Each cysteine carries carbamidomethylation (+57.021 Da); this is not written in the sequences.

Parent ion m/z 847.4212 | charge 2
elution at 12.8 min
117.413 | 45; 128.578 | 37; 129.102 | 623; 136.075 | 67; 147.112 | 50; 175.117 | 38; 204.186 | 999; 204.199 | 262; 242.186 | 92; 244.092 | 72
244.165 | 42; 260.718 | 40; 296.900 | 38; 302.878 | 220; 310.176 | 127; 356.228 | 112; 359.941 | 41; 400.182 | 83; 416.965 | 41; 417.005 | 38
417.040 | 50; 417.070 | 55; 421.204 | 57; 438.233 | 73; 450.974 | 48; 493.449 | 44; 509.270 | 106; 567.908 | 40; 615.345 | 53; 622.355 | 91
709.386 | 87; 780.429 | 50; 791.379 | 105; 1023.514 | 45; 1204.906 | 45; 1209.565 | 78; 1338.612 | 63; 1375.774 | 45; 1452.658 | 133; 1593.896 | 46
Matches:
1. LKNEGENEASLAQYK (confidence 99%)
Modifications: none; Molecular formula: C72H116N20O27; Intensity explained: 42%; Protein match: Small ribosomal subunit protein mS35 (Mrps35, Q8BJZ4)
Annotation: 129.10 y1-H2O; 1452.66 y13; 310.18 y2; 356.23 b3; 509.27 y4; 242.19 b2; 622.36 y5; 709.39 y6; 1209.57 y11; 438.23 y3; 136.08 immonium Y; 1338.61 y12; 421.20 y3-NH3; 780.43 y7; 147.11 y1; 1023.51 y9

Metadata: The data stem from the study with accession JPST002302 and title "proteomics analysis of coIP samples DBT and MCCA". This sample is of Mus musculus origin. Recorded for this sample: genotype: wild type; treatment: anti-MCCA antibody pull-down. The sample was digested using trypsin. Spectra were acquired by HCD fragmentation; the instrument was Q Exactive.